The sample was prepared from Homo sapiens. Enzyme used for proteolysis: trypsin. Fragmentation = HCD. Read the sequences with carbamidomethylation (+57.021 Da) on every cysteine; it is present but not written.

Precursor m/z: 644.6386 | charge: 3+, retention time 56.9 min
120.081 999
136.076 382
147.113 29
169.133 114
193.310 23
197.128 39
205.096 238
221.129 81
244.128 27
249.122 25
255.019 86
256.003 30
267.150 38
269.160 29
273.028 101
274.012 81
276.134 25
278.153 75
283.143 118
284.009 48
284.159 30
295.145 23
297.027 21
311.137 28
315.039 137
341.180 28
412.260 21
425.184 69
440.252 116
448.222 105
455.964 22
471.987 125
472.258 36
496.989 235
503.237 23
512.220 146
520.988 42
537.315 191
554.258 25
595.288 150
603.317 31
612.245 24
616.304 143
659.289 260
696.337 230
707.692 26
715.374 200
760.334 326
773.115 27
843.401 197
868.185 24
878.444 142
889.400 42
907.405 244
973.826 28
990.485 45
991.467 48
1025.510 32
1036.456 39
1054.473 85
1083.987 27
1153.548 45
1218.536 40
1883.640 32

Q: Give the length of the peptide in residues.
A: Its length is 17 residues.

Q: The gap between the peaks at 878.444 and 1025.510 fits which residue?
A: A gap of 147.066 fits phenylalanine (F), residue mass 147.068.

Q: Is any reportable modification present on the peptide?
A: Yes. To be listed: oxidation on M15.

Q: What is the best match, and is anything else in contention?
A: FGAPVSGVYFFTFSM[Oxidation]MK
Est. probability: 95%
Other possibilities: none

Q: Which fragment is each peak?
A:
- F immonium, 120.08
- Y immonium, 136.08
- y1, 147.11
- PV-CO internal, 169.13
- PV internal, 197.13
- b2, 205.10
- FT-CO internal, 221.13
- VSG internal, 244.13
- FT internal, 249.12
- FF-CO internal, 267.15
- b3, 276.13
- y2, 278.15
- YF-CO internal, 283.14
- PVS internal, 284.16
- FF internal, 295.15
- YF internal, 311.14
- PVSG internal, 341.18
- y3, 425.18
- PVSGV internal, 440.25
- y4-CH4SO, 448.22
- b5, 472.26
- y4, 512.22
- y5-CH4SO, 595.29
- PVSGVY internal, 603.32
- b7, 616.30
- y5, 659.29
- y6-CH4SO, 696.34
- b8, 715.37
- y6, 760.33
- y7-CH4SO, 843.40
- b9, 878.44
- y7-H2O, 889.40
- y7, 907.41
- b10, 1025.51
- y8-H2O, 1036.46
- y8, 1054.47

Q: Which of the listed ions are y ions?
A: y1, y2, y3, y4, y5, y6, y7 and y8.

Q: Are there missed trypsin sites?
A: No.